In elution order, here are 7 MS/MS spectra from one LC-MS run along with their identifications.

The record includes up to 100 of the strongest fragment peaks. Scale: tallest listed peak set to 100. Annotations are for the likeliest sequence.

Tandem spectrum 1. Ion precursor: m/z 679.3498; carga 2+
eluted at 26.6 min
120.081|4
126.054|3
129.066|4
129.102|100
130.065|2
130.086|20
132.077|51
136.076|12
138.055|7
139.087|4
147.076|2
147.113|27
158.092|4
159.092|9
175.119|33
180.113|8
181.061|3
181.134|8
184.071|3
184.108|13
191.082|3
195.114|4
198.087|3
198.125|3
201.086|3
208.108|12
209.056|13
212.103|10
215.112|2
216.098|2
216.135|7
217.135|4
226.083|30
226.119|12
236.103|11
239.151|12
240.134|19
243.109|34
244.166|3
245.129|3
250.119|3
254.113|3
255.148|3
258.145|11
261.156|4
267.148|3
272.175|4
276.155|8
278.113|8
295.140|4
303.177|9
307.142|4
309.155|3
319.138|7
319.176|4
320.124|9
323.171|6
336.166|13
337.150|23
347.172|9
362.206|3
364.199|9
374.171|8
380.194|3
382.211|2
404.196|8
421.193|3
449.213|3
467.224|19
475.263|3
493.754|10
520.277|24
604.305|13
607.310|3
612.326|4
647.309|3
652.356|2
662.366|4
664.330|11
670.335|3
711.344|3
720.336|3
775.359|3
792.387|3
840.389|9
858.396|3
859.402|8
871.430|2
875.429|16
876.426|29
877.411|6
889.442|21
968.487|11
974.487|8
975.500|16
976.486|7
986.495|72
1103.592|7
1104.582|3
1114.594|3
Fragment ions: y(1) = 147.113, y(2) = 276.155, y(4) = 520.277, y(5) = 607.310, y(6) = 664.330, y(7) = 792.387, y(8) = 889.442, y(9) = 986.495, y(9)++ = 493.754, y(10) = 1114.594, b(2) = 243.109, y(1)-H2O = 129.102, y(1)-NH3 = 130.086, y(2)-H2O = 258.145, y(6)-NH3 = 647.309, y(7)-NH3 = 775.359, y(8)-H2O = 871.430, y(9)-H2O = 968.487, b(2)-NH3 = 226.083, a(2) = 215.112, p-NH3++ = 670.335, int PPQ = 323.171, int PFE = 374.171, int PPQG = 380.194, int PPQGS = 467.224, immonium F = 120.081
ID: NQKPPQGSPFEK selected as M+1 - firm, 99%
Bond coverage: 9 of 11

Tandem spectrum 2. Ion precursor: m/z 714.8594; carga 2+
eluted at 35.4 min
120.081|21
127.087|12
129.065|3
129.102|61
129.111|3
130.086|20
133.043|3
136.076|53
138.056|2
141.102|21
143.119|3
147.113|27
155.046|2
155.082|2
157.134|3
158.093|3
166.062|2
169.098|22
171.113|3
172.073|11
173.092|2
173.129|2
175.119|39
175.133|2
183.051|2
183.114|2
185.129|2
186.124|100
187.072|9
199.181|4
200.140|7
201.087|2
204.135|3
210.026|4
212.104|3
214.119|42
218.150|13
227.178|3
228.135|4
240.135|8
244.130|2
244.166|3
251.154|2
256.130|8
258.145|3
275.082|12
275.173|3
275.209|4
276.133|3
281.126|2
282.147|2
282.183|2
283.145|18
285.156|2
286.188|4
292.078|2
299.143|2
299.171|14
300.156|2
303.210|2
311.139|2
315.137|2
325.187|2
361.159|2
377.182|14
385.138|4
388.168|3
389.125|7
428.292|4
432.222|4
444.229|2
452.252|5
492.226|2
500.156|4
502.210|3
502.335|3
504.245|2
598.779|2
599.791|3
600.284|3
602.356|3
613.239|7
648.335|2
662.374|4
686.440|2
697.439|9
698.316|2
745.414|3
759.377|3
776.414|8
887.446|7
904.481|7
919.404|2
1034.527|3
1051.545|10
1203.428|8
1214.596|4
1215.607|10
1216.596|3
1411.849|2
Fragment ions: y(1) = 147.113, y(2) = 275.209, y(4) = 502.335, y(5) = 662.374, y(6) = 776.414, y(7) = 904.481, y(8) = 1051.545, y(9) = 1214.596, b(2) = 214.119, b(3) = 377.182, y(1)-H2O = 129.102, y(1)-NH3 = 130.086, y(6)-NH3 = 759.377, y(7)-NH3 = 887.446, y(7)-NH3++ = 444.229, y(8)-NH3 = 1034.527, a(2) = 186.124, int NL-CO = 200.140, int NL = 228.135, int NC[Carbamidomethyl] = 275.082, int FQ = 276.133, int YF-CO = 283.145, int YF = 311.139, int C[Carbamidomethyl]NL = 388.168, int NC[Carbamidomethyl]N = 389.125, int NC[Carbamidomethyl]NL = 502.210, immonium F = 120.081, immonium C(cam) = 133.043, immonium Y = 136.076, y(9) isotope = 1215.607
ID: NVYFQNC[Carbamidomethyl]NLKK selected as M+1 - firm, 99%
Bond coverage: 8 of 10

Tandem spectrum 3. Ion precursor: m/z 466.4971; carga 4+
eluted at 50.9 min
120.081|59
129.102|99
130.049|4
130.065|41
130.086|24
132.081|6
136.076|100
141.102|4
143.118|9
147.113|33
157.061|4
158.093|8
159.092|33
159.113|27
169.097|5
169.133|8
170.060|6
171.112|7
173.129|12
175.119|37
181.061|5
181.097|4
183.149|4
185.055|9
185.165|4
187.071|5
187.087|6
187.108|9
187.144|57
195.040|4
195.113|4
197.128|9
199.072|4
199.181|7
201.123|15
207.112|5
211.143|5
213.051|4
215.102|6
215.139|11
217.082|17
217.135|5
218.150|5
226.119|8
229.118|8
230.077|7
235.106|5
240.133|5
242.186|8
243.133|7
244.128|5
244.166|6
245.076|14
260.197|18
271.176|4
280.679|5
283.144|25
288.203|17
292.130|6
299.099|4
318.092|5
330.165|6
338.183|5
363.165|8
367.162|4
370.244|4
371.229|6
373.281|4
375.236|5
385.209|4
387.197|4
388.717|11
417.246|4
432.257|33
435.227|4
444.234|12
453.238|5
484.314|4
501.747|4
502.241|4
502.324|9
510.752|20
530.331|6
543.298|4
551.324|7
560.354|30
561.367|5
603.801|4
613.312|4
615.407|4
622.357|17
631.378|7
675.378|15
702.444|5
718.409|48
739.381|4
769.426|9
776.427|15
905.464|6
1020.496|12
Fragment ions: y(1) = 175.119, y(2) = 288.203, y(3) = 375.236, y(4) = 432.257, y(5) = 560.354, y(5)++ = 280.679, y(6) = 675.378, y(7) = 776.427, y(7)++ = 388.717, y(8) = 905.464, y(8)++ = 453.238, y(9) = 1020.496, y(9)++ = 510.752, y(11)++ = 603.801, b(2) = 242.186, y(1)-NH3 = 158.093, y(2)-NH3 = 271.176, y(8)-H2O++ = 444.234, y(9)-H2O++ = 501.747, y(9)-NH3++ = 502.241, immonium W = 159.092
ID: IKVEWSVDETDKGSIR selected as M+1 - firm, 99%
Bond coverage: 11 of 15

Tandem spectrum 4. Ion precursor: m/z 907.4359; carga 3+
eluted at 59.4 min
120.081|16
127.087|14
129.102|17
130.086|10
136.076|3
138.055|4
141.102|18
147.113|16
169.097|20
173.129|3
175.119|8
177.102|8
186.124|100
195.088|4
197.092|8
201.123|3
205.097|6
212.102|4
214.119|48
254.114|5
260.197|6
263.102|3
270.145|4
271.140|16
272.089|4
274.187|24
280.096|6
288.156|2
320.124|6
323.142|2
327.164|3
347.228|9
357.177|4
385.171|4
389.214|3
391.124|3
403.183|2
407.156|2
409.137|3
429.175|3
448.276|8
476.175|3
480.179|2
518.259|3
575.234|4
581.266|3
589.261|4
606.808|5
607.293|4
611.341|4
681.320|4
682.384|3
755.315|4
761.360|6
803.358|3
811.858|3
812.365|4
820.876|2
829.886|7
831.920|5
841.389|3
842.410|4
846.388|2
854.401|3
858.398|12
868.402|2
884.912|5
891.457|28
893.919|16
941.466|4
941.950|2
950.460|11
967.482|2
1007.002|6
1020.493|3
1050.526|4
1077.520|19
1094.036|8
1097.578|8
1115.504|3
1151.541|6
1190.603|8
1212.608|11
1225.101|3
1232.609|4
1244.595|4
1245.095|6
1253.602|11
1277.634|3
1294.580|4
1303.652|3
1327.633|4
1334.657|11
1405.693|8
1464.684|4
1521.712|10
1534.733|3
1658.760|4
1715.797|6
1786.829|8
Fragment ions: y(1) = 147.113, y(2) = 260.197, y(3) = 347.228, y(4) = 448.276, y(5) = 611.341, y(6) = 682.384, y(7) = 842.410, y(9) = 1097.578, y(10) = 1212.608, y(10)++ = 606.808, y(11) = 1327.633, y(12) = 1464.684, y(13) = 1521.712, y(13)++ = 761.360, y(14) = 1658.760, y(14)++ = 829.886, y(15) = 1715.797, y(15)++ = 858.398, y(16) = 1786.829, y(16)++ = 893.919, y(17)++ = 950.460, y(18)++ = 1007.002, y(19)++ = 1050.526, y(20)++ = 1094.036, y(21)++ = 1151.541, y(23)++ = 1253.602, b(2) = 214.119, b(3) = 271.140, b(16)++ = 811.858, y(1)-H2O = 129.102, y(1)-NH3 = 130.086, y(14)-H2O++ = 820.876, y(16)-H2O++ = 884.912, y(17)-NH3++ = 941.950, y(23)-H2O++ = 1244.595, b(2)-NH3 = 197.092, b(3)-NH3 = 254.114, b(8)-NH3 = 803.358, a(2) = 186.124, int SL-CO = 173.129, int GF-CO = 177.102, int GH = 195.088, int SL = 201.123, int GF = 205.097, int FD = 263.102, int SSL-H2O = 270.145, int SSL = 288.156, int GFD = 320.124, int DSSL = 403.183, int GFDS = 407.156, immonium F = 120.081, immonium Y = 136.076, b(16)++ isotope = 812.365, y(23)-H2O++ isotope = 1245.095
ID: NVGFDSSLIAGHGHDDRVC[Carbamidomethyl]AYTSLK selected as M+1 - firm, 99%
Bond coverage: 22 of 24

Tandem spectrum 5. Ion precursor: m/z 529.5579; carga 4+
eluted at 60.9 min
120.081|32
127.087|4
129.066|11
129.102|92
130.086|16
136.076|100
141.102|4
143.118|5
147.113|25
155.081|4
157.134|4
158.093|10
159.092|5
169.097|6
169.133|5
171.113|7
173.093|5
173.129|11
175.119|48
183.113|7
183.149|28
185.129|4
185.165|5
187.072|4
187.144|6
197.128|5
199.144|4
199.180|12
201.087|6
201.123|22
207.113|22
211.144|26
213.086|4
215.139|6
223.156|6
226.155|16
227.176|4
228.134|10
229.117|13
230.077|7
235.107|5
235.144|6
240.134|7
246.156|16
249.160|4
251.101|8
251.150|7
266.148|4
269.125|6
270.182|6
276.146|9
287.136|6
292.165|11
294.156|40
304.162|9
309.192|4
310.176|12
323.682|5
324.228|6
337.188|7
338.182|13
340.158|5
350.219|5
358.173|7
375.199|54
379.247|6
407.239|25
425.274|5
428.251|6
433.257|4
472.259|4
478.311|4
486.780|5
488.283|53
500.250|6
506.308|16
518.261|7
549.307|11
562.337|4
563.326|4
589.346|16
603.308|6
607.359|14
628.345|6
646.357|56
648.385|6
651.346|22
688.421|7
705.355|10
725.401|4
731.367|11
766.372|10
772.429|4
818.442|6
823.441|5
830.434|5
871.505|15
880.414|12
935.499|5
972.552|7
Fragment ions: y(1) = 147.113, y(2) = 310.176, y(5) = 549.307, y(6) = 646.357, y(6)++ = 323.682, y(8) = 871.505, y(9) = 972.552, y(9)++ = 486.780, y(12)++ = 648.385, b(2) = 129.066, b(3) = 228.134, b(7) = 705.355, b(8) = 818.442, y(1)-H2O = 129.102, y(1)-NH3 = 130.086, y(2)-H2O = 292.165, int PAA = 240.134, int PPA = 266.148, int LPL = 324.228, int PPAA = 337.188, int PLIT = 425.274, int KGEL = 428.251, int PPAAY = 500.250, int PKPPAA = 562.337, immonium Y = 136.076
ID: GAVYKGELPLITPKPPAAYK selected as M+2 - firm, 99%
Bond coverage: 10 of 19

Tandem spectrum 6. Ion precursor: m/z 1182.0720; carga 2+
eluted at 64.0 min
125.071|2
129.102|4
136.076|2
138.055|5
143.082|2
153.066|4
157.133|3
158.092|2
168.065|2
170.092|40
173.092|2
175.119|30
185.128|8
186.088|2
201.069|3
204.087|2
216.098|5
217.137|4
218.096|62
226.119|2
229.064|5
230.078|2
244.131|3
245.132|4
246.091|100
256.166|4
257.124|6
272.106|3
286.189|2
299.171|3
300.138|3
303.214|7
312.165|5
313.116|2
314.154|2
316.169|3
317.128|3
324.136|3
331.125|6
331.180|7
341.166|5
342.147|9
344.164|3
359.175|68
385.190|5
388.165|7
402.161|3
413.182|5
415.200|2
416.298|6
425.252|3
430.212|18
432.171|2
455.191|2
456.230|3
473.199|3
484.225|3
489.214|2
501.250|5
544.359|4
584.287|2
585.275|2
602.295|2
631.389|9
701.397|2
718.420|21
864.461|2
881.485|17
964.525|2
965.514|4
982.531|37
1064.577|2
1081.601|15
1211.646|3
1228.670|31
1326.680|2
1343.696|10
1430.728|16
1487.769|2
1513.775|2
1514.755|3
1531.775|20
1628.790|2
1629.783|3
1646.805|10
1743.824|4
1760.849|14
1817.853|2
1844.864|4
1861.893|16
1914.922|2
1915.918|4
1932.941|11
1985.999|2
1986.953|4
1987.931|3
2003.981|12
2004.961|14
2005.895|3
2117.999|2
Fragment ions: y(1) = 175.119, y(2) = 303.214, y(3) = 416.298, y(4) = 544.359, y(5) = 631.389, y(6) = 718.420, y(7) = 881.485, y(8) = 982.531, y(9) = 1081.601, y(10) = 1228.670, y(11) = 1343.696, y(12) = 1430.728, y(13) = 1531.775, y(14) = 1646.805, y(15) = 1760.849, y(16) = 1861.893, y(17) = 1932.941, y(18) = 2003.981, b(2) = 246.091, b(3) = 359.175, b(4) = 430.212, b(5) = 501.250, b(6) = 602.295, y(1)-NH3 = 158.092, y(2)-NH3 = 286.189, y(6)-NH3 = 701.397, y(7)-NH3 = 864.461, y(8)-H2O = 964.525, y(8)-NH3 = 965.514, y(9)-NH3 = 1064.577, y(10)-NH3 = 1211.646, y(11)-NH3 = 1326.680, y(13)-H2O = 1513.775, y(13)-NH3 = 1514.755, y(14)-H2O = 1628.790, y(14)-NH3 = 1629.783, y(15)-NH3 = 1743.824, y(16)-NH3 = 1844.864, y(17)-H2O = 1914.922, y(17)-NH3 = 1915.918, y(18)-NH3 = 1986.953, b(2)-NH3 = 229.064, b(3)-H2O = 341.166, b(3)-NH3 = 342.147, b(4)-NH3 = 413.182, b(5)-NH3 = 484.225, b(6)-H2O = 584.287, b(6)-NH3 = 585.275, a(2) = 218.096, a(3) = 331.180, int AA = 143.082, int IA-CO = 157.133, int AT = 173.092, int IA = 185.128, int TN = 216.098, int MI-CO = 217.137, int AAT-H2O = 226.119, int ND = 230.078, int AAT = 244.131, int MI = 245.132, int IAA = 256.166, int TND-H2O = 313.116, int MIA = 316.169, int TND = 331.125, int ATND = 402.161, int TNDT = 432.171, immonium Y = 136.076
ID: NMIAATNDTSDFVTYSSQLKR selected as M+1 - firm, 99%
Bond coverage: 19 of 20

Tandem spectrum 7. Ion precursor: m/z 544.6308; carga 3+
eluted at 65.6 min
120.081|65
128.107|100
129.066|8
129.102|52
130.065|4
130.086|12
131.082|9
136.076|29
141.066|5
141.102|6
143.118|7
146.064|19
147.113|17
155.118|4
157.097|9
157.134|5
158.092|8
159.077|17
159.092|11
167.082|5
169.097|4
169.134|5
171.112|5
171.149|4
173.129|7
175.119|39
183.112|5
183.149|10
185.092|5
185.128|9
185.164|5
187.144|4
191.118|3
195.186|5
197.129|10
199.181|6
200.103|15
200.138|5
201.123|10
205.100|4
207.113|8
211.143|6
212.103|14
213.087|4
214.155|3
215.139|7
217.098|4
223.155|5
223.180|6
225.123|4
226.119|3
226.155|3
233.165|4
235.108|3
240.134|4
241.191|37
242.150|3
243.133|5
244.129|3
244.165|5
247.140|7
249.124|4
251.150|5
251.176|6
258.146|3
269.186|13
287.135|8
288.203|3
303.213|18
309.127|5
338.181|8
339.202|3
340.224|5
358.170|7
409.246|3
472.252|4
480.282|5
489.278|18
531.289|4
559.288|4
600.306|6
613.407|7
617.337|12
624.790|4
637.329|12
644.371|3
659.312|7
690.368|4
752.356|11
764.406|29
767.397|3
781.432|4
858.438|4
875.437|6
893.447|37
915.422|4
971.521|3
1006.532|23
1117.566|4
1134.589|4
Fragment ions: y(1) = 175.119, y(2) = 303.213, y(4) = 489.278, y(5) = 617.337, y(6) = 764.406, y(7) = 893.447, y(8) = 1006.532, y(9) = 1134.589, b(2) = 269.186, b(3) = 340.224, y(1)-NH3 = 158.092, y(4)-NH3 = 472.252, y(5)-NH3 = 600.306, y(7)-H2O = 875.437, y(9)-NH3 = 1117.566, y(9)-NH3++ = 559.288, b(2)-H2O = 251.176, b(4)-H2O = 409.246, b(5)-H2O = 480.282, a(1) = 128.107, a(2) = 241.191, int AS-CO = 131.082, int AS-H2O = 141.066, int IA-CO = 157.134, int AS = 159.077, int IA = 185.128, int AQ = 200.103, int QI-CO = 214.155, int IE-CO = 215.139, int IE-H2O = 225.123, int EK-H2O = 240.134, int QI = 242.150, int IE = 243.133, int EK = 258.146, int SAQ = 287.135, int ASAQ = 358.170, immonium F = 120.081
ID: [Acetyl]-LIASAQIEFQGEKR - good, 85%
Bond coverage: 10 of 13

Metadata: Derived from Treponema denticola ATCC 35405. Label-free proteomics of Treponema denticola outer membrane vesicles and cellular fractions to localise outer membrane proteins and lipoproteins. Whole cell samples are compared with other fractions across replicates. Sample conditions: strain: ATCC 35405. Protein digestion was performed with trypsin. The spectra were recorded on Q Exactive.